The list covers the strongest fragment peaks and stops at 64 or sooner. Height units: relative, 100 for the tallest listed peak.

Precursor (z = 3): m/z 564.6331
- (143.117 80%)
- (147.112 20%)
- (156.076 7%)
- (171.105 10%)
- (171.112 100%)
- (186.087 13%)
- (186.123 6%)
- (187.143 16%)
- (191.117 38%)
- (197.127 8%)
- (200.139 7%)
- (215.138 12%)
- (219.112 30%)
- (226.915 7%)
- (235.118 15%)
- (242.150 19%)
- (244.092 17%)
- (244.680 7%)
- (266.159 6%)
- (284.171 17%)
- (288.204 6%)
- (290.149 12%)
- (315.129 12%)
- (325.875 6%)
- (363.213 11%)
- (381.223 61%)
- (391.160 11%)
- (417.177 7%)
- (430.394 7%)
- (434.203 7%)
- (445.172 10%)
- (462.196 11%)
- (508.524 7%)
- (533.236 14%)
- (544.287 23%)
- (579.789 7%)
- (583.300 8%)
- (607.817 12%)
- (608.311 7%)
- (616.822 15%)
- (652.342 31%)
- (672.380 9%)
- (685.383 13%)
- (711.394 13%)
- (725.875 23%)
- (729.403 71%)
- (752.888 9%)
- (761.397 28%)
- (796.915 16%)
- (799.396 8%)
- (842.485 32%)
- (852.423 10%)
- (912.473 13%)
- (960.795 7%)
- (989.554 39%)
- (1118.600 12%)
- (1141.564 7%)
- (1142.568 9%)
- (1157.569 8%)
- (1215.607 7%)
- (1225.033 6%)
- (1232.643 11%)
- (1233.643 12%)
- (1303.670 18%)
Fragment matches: 143.12: a2+; 147.11: y1+; 171.11: b2+; 186.09: int(AN); 186.12: int(GK); 191.12: y3++; 219.11: int(AF); 235.12: int(PH); 242.15: b3+; 244.09: int(NE); 266.16: y2-H2O+; 284.17: y2+; 290.15: int(AAF); 315.13: int(ANE); 363.21: y3-H2O+; 381.22: y3+; 391.16: int(NEF); 462.20: int(FANE); 544.29: y4+; 607.82: y10-H2O++; 608.31: y10-NH3++; 616.82: y10++; 652.34: y11++; 672.38: y5+; 725.88: y12++; 729.40: y6+; 752.89: y13-NH3++; 761.40: y13++; 796.92: y14++; 842.49: y7+; 989.55: y8+; 1118.60: y9+; 1215.61: y10-NH3+; 1232.64: y10+; 1233.64: y10+ M+1; 1303.67: y11+
Best hit: VAAFANEFIGKYPHK
Probability: 99%
Not ruled out: nothing close
Mods: none
Molecular formula: C81H118N20O20
Precursor mass error: -3.3 ppm
Bond coverage: 14 of 14
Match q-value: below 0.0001
Protein: Aminopeptidase (Fjoh_4511, A5FBB6)
Residues: 251-265
Taxon: Flavobacterium johnsoniae
Neutral mass: 1690.877 Da
Stretches of unproven order: none

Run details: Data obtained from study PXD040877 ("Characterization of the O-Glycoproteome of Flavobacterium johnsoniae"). Biological source: Flavobacterium johnsoniae UW101. The sample: strain: UW101; extract: SDS-PAGE gel bands, trypsin digest. The digestion used trypsin. Instrument | Orbitrap Fusion Lumos.